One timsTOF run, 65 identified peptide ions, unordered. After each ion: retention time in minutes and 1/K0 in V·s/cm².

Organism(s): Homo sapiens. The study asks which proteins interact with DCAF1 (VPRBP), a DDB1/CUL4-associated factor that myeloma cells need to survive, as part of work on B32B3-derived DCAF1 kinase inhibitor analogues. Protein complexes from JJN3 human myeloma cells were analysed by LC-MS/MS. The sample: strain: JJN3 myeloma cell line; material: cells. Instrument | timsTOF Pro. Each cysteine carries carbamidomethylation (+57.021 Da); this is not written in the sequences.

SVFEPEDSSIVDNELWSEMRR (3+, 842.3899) RT 98.2 min; 1/K0 = 0.969
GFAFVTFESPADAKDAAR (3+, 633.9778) RT 85.0 min; 1/K0 = 0.896
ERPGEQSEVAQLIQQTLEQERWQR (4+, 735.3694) RT 98.8 min; 1/K0 = 0.931
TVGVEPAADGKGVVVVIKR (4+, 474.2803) RT 63.5 min; 1/K0 = 0.798
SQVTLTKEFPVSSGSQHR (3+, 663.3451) RT 50.8 min; 1/K0 = 0.928
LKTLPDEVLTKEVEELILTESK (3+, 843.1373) RT 107.6 min; 1/K0 = 0.966
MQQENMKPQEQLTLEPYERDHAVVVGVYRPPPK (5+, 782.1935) RT 74.7 min; 1/K0 = 0.980
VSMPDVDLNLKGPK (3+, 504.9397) RT 74.8 min; 1/K0 = 0.822
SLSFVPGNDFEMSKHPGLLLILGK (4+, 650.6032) RT 102.5 min; 1/K0 = 0.912
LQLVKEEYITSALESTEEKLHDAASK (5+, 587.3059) RT 97.2 min; 1/K0 = 0.844
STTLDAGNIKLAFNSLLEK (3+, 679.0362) RT 98.8 min; 1/K0 = 0.830
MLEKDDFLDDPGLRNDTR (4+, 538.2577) RT 69.5 min; 1/K0 = 0.847
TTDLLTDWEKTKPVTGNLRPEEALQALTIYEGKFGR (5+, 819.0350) RT 105.9 min; 1/K0 = 1.050
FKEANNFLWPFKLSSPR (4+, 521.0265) RT 92.7 min; 1/K0 = 0.814
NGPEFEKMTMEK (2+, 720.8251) RT 50.7 min; 1/K0 = 0.967
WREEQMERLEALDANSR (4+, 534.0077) RT 67.0 min; 1/K0 = 0.800
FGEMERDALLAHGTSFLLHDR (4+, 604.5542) RT 89.8 min; 1/K0 = 0.854
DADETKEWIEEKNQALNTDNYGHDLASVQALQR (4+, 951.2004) RT 88.9 min; 1/K0 = 0.938
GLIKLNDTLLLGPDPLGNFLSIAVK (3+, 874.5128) RT 115.5 min; 1/K0 = 1.018
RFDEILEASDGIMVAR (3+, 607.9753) RT 90.8 min; 1/K0 = 0.908
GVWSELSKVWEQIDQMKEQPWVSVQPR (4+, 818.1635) RT 111.9 min; 1/K0 = 0.993
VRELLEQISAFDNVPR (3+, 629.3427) RT 91.2 min; 1/K0 = 0.851
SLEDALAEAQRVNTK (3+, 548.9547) RT 70.9 min; 1/K0 = 0.850
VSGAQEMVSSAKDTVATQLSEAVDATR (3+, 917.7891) RT 97.9 min; 1/K0 = 1.004
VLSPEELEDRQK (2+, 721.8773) RT 49.4 min; 1/K0 = 0.999
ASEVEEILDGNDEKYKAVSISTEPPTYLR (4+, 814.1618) RT 92.9 min; 1/K0 = 1.027
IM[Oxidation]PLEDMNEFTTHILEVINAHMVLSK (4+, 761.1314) RT 116.5 min; 1/K0 = 0.975
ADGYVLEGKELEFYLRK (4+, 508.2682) RT 85.8 min; 1/K0 = 0.793
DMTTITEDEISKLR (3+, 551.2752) RT 88.2 min; 1/K0 = 0.782
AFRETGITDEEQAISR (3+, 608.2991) RT 59.1 min; 1/K0 = 0.810
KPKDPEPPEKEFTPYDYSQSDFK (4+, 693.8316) RT 63.8 min; 1/K0 = 0.840
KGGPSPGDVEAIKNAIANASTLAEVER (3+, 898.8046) RT 96.7 min; 1/K0 = 1.067
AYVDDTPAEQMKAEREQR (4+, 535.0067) RT 45.8 min; 1/K0 = 0.808
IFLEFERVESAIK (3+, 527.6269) RT 91.2 min; 1/K0 = 0.830
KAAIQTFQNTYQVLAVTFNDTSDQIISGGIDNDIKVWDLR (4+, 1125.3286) RT 115.3 min; 1/K0 = 1.128
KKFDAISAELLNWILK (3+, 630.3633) RT 107.8 min; 1/K0 = 0.845
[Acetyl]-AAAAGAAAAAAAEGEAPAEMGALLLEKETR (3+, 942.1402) RT 109.5 min; 1/K0 = 1.213
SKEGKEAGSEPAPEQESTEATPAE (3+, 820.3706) RT 39.1 min; 1/K0 = 0.878
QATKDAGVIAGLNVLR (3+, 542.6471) RT 74.9 min; 1/K0 = 0.816
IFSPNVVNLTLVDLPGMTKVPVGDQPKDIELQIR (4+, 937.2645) RT 107.9 min; 1/K0 = 1.048
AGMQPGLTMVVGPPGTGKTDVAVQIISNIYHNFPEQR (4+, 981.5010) RT 109.5 min; 1/K0 = 1.114
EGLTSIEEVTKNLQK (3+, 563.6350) RT 79.5 min; 1/K0 = 0.840
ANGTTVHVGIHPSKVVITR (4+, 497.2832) RT 52.4 min; 1/K0 = 0.818
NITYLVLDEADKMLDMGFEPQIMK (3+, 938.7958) RT 115.4 min; 1/K0 = 1.122
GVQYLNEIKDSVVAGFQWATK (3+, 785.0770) RT 108.2 min; 1/K0 = 1.026
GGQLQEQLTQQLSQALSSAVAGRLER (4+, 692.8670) RT 107.9 min; 1/K0 = 0.935
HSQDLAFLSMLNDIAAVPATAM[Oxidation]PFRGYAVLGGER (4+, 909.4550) RT 112.2 min; 1/K0 = 1.117
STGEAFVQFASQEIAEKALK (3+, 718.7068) RT 97.4 min; 1/K0 = 0.925
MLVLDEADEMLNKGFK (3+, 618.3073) RT 99.6 min; 1/K0 = 0.888
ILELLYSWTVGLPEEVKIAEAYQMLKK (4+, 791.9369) RT 114.5 min; 1/K0 = 1.011
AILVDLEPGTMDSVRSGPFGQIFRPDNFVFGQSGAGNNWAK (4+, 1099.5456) RT 110.0 min; 1/K0 = 0.960
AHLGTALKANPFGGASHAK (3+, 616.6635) RT 44.4 min; 1/K0 = 0.920
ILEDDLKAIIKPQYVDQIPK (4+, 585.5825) RT 93.5 min; 1/K0 = 0.924
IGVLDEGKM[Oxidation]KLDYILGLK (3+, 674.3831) RT 100.2 min; 1/K0 = 0.924
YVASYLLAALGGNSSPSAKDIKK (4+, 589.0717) RT 87.3 min; 1/K0 = 0.842
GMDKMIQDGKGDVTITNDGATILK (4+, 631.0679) RT 76.9 min; 1/K0 = 0.911
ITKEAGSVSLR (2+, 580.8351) RT 34.9 min; 1/K0 = 0.885
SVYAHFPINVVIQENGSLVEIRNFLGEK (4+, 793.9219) RT 108.3 min; 1/K0 = 0.998
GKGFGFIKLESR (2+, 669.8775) RT 57.9 min; 1/K0 = 0.987
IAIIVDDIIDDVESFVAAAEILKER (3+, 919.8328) RT 119.1 min; 1/K0 = 1.152
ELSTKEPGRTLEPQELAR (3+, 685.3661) RT 53.7 min; 1/K0 = 0.861
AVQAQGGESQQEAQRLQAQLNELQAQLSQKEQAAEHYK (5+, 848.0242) RT 94.2 min; 1/K0 = 0.997
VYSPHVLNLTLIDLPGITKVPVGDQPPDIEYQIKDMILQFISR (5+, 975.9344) RT 118.7 min; 1/K0 = 1.169
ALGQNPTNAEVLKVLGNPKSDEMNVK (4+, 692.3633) RT 79.9 min; 1/K0 = 0.952
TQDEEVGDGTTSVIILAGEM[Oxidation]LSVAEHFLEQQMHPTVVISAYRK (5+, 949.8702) RT 117.2 min; 1/K0 = 1.097